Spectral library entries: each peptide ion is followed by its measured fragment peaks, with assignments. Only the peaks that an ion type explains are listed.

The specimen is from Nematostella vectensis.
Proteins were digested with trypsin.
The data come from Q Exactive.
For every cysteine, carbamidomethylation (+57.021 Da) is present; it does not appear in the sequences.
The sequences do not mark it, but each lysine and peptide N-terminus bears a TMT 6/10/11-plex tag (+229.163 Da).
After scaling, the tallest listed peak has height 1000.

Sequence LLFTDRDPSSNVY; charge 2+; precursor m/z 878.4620
(120.0806; 123) [imm(F)], (136.0753; 133) [imm(Y)],
(230.1694; 1000) [cleaved tag], (315.2580; 175) [a1+],
(343.2528; 337) [b1+], (456.3367; 155) [b2+],
(603.4042; 50) [b3+], (738.3857; 81) [b11++],
(819.4788; 96) [b5+], (937.4296; 84) [y8+],
(1073.5809; 85) [b7-NH3+], (1090.6051; 197) [b7+],
(1300.5703; 42) [y11+], (1413.6627; 60) [y12+],
(1458.7462; 40) [b11-NH3+]
Confidence in the match: 0.99